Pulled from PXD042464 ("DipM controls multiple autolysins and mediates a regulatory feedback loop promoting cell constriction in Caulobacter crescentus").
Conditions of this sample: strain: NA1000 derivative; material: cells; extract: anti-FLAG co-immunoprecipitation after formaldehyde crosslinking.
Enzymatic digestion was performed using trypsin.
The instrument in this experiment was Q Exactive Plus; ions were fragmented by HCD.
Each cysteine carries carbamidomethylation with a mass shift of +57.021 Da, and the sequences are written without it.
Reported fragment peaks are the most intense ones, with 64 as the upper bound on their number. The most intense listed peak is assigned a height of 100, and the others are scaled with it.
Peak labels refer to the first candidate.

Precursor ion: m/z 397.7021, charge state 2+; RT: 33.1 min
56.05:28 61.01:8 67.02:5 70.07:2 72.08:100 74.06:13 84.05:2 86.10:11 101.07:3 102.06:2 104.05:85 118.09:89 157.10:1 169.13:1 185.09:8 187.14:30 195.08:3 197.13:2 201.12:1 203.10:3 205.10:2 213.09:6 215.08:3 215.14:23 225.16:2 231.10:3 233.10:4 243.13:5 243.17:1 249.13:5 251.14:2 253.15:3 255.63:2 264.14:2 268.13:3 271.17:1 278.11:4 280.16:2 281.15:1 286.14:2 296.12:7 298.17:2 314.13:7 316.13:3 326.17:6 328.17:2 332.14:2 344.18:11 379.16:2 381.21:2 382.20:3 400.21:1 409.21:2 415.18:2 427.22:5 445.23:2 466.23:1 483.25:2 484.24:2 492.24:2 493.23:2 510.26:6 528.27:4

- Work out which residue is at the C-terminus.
  V, valine.

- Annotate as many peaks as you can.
  72.08 = imm(V); 74.06 = a1; 84.05 = imm(E-H2O); 86.10 = imm(L/I); 102.06 = imm(E); 104.05 = imm(M); 118.09 = y1; 185.09 = internal TT-H2O; 187.14 = a2; 197.13 = b2-H2O; 203.10 = internal TT; 205.10 = internal TM-CO; 213.09 = internal ET-H2O; 215.08 = internal TM-H2O; 215.14 = b2; 231.10 = internal ET; 233.10 = internal TM; 243.13 = internal LE; 249.13 = y2; 314.13 = internal ETT-H2O; 326.17 = b3-H2O; 332.14 = internal ETT; 344.18 = b3; 427.22 = b4-H2O; 445.23 = b4; 528.27 = b5-H2O

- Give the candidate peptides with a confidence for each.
  TLETTMV
Est. probability: 0.90

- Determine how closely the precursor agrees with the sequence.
  The mass error is +0.6 ppm, as the calculated m/z is 397.7019.

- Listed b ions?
  b2, b3 and b4.

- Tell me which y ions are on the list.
  y1 and y2.